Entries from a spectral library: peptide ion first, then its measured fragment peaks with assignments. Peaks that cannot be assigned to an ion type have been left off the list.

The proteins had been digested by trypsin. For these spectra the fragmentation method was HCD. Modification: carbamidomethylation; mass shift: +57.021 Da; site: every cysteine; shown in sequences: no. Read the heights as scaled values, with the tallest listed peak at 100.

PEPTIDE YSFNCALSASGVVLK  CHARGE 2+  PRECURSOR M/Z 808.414
760.458(100)[y(8)]  873.546(80)[y(9)]  944.582(70)[y(10)]  359.266(39)[y(3)]
251.103(38)[b(2)]  1104.615(36)[y(11)]  1218.654(32)[y(12)]  602.388(32)[y(6)]
260.198(31)[y(2)]  673.424(28)[y(7)]  223.108(27)[a(2)]  233.093(19)[b(2)-H2O]
515.357(18)[y(5)]  380.162(17)[b(3)-H2O]
Posterior probability: 99%

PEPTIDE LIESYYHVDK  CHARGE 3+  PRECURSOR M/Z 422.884
136.076(100)[imm Y]  199.181(45)[a(2)]  147.113(36)[y(1)]  661.336(21)[y(5)]
911.438(21)[y(7)]  498.271(21)[y(4)]  215.138(20)[int(IE-CO)]  412.703(13)[y(6)++]
262.140(13)[y(2)]  1040.458(12)[y(8)]  361.208(11)[y(3)]  301.131(11)[int(YH)]
243.133(11)[int(IE)]  511.734(10)[y(8)-H2O++]
Posterior probability: 99%